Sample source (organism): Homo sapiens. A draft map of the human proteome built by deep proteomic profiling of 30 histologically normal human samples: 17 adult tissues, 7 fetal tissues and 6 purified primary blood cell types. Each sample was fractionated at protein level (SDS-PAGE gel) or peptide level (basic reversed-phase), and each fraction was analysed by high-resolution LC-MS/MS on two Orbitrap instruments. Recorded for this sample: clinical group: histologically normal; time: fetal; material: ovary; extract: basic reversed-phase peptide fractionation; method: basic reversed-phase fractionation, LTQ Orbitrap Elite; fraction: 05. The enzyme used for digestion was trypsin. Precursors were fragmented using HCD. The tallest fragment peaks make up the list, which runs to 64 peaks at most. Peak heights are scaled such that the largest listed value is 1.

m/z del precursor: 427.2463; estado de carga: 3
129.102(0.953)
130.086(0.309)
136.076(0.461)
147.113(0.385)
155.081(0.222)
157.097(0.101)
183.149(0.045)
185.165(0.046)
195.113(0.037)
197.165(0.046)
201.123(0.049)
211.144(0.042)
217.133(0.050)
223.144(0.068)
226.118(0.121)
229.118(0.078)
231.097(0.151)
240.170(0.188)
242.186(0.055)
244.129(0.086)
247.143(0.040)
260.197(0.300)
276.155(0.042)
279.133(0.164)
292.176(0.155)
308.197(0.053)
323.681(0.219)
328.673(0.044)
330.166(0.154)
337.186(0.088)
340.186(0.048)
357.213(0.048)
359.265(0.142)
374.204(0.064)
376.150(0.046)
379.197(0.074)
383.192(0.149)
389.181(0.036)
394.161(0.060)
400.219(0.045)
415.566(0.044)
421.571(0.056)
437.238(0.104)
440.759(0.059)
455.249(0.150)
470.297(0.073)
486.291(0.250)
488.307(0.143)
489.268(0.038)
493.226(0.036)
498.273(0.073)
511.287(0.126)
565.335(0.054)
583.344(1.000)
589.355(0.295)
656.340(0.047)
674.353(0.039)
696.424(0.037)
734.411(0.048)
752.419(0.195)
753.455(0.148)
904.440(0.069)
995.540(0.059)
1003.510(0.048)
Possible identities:
#1 [Carbamyl]-KIDKYTEVLK: 99%
Mods: carbamylation on the N-terminus
Calculated monoisotopic mass: 1278.7184 Da
Matched intensity: 53%
Protein match: Large ribosomal subunit protein uL13 (RPL13A, P40429)
Neutral mass: 1278.717 Da
Order taken from the database: K1-I2
Marked peaks: 129.10 -> y1-H2O+; 130.09 -> y1-NH3+; 136.08 -> immonium Y; 147.11 -> y1+; 242.19 -> y2-H2O+; 260.20 -> y2+; 330.17 -> int. TEV; 337.19 -> b5-H2O++; 357.21 -> int. IDK; 359.27 -> y3+; 376.15 -> int. YTE-H2O; 383.19 -> b3-NH3+; 394.16 -> int. YTE; 400.22 -> b3+; 421.57 -> parent-NH3+++; 440.76 -> y7++; 470.30 -> y4-H2O+; 488.31 -> y4+; 489.27 -> y8-H2O++; 493.23 -> int. YTEV; 498.27 -> y8++; 511.29 -> b4-NH3+; 589.36 -> y5+; 674.35 -> b5-NH3+; 734.41 -> y6-H2O+; 752.42 -> y6+; 904.44 -> b7-NH3+; 995.54 -> y8+; 1003.51 -> b8-NH3+